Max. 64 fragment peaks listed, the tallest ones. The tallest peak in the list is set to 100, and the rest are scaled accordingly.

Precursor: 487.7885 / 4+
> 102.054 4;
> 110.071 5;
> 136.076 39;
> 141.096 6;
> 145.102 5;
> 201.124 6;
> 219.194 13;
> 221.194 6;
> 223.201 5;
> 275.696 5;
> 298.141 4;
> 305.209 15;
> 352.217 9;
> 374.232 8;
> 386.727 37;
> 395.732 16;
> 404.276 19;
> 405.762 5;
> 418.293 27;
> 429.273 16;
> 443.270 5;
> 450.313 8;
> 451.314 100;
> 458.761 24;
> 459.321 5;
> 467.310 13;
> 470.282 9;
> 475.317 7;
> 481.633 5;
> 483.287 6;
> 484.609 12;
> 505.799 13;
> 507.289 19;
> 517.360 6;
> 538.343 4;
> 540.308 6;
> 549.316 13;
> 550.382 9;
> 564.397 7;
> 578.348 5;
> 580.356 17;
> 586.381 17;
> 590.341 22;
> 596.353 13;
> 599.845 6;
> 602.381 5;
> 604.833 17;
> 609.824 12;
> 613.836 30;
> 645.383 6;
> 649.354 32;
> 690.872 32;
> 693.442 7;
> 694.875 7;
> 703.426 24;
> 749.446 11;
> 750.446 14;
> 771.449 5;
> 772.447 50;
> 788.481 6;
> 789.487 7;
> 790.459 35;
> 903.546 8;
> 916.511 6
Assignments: 451.31 y1 | 550.38 y2 | 275.70 y2^2 | 694.88 y10^2 | 405.76 b5^2 | 470.28 b6^2 | 505.80 b7^2 | 549.32 b8^2 | 613.84 b9^2 | 649.35 b10^2 | 429.27 b2-H2O | 540.31 b8-H2O^2 | 604.83 b9-H2O^2 | 690.87 b11-H2O^2 | 483.29 parent-H2O^4 | 102.05 Imm-E | 110.07 Imm-H | 305.21 tag ion
Proposed peptides: {"(itraq8)-AALLHEASEATVK(itraq8)": "99%"}
Mods: an iTRAQ 8-plex tag on the N-terminus and an iTRAQ 8-plex tag on K13
Matched intensity: 35%
Cleavages seen: 9 of 12
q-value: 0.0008
Protein match: Transketolase-like pyrimidine-binding domain-containing protein (PTTT1_LOCUS10508, A0A8J9SH34)
Residues: 613-625
Species: Phaeodactylum tricornutum
Precursor neutral mass: 1947.125 Da

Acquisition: The sample was sourced from Phaeodactylum tricornutum. Experimental condition: material: cells. Enzymatic digestion was performed using trypsin. The mass spectrometer used for acquisition was LTQ Orbitrap Velos.